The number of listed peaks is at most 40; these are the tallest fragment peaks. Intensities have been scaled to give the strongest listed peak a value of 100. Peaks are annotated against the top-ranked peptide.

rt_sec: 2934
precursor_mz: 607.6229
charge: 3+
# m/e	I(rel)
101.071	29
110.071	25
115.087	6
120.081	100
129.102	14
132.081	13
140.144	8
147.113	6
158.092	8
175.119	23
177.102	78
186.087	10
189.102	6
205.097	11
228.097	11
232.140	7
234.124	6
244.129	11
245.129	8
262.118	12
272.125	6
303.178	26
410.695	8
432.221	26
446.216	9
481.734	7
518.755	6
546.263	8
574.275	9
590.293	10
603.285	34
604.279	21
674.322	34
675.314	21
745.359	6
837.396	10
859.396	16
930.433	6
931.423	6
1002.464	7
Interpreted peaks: 101.071 = imm(Q), 110.071 = imm(H), 120.081 = imm(F), 158.092 = y1-NH3, 175.119 = y1, 177.102 = a1, 186.087 = internal GQ, 205.097 = b1, 232.140 = y2, 234.124 = a2, 262.118 = b2, 303.178 = y3, 410.695 = b7++, 432.221 = y4, 446.216 = b8++, 481.734 = b9++, 546.263 = b5, 574.275 = b11++, 603.285 = y6, 674.322 = y7, 859.396 = y9, 930.433 = y10, 1002.464 = b10-NH3
Rank 1: (+57.02)-FGQGVHHAAGQAGNEAGR (toss-up); alternatively FGQGVH(+57.02)HAAGQAGNEAGR (long shot); alternatively FGQGVHH(+57.02)AAGQAGNEAGR (long shot)
Observed mass: 1819.847 Da

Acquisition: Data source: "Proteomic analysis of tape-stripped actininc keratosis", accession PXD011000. The sample is from Homo sapiens. Sample details: material: skin stratum corneum (tape strip); clinical group: actinic keratosis lesion. The protease here was trypsin. How were the spectra acquired? On Q Exactive, using HCD.